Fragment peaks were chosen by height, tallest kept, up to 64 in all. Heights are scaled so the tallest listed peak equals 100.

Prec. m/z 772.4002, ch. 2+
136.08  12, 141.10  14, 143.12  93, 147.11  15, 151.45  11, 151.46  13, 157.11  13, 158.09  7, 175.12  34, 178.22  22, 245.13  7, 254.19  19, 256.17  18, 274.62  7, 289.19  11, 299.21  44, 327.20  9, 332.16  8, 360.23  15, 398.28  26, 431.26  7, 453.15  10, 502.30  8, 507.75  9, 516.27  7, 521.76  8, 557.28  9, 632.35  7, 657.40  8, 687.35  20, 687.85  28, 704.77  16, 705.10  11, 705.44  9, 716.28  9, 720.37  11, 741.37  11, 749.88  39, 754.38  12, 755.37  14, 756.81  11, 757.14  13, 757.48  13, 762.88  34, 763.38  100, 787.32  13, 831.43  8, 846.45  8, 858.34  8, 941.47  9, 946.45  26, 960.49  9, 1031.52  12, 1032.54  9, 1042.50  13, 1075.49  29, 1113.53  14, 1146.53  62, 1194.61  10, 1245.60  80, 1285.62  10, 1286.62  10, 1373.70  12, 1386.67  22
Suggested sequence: [+57.0215]-IKVAEDEAEAAAAAK, probability 80%; or something unlisted, probability 20%
Matched peaks: 143.12 (a_1), 147.11 (y_1), 289.19 (y_3), 299.21 (b_2), 360.23 (y_4), 398.28 (b_3), 431.26 (y_5), 502.30 (y_6), 521.76 (b_9++), 557.28 (b_10++), 687.35 (y_14++), 687.85 (y_14++ isotope), 831.43 (y_9), 946.45 (y_10), 1042.50 (b_9), 1075.49 (y_11), 1113.53 (b_10), 1146.53 (y_12), 1245.60 (y_13), 1373.70 (y_14)

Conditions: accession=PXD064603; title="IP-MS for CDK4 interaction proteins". The sample is from Homo sapiens. Sample details: strain: HEK-293T; material: cells; genotype: Flag-CDK4 overexpression; treatment: anti-Flag immunoprecipitation; time: 48 h after transfection; extract: Flag M2-agarose pull-down, SDS-PAGE. Proteins were digested with trypsin. Mass spectrometer Orbitrap Fusion Lumos, fragmentation HCD.